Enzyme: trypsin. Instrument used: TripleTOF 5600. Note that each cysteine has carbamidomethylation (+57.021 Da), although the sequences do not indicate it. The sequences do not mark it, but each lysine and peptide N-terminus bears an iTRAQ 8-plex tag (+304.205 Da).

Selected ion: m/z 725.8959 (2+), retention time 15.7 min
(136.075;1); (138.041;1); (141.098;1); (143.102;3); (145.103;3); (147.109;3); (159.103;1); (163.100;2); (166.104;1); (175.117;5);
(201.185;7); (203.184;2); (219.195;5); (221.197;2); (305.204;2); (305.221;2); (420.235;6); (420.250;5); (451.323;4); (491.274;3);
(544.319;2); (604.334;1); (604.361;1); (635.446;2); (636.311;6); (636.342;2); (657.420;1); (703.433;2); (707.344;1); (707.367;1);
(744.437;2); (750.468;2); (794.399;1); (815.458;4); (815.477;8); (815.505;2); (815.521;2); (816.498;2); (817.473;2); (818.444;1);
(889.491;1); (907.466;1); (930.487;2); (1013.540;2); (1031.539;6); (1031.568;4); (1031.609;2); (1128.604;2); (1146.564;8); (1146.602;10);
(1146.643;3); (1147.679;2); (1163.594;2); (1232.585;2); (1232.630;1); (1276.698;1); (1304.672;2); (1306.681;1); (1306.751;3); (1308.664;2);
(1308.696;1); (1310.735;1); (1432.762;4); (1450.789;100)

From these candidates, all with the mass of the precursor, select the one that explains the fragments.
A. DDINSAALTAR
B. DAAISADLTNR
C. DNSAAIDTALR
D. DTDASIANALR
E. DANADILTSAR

The peptide is DTDASIANALR (D).

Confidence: 99%
Peak annotations: 175.117 [y1], 420.235 [b1], 544.319 [y5], 636.311 [b3], 707.344 [b4], 744.437 [y7], 815.477 [y8], 907.466 [b6], 930.487 [y9], 1013.540 [y10-H2O], 1031.539 [y10], 1146.564 [b9-NH3], 1163.594 [b9]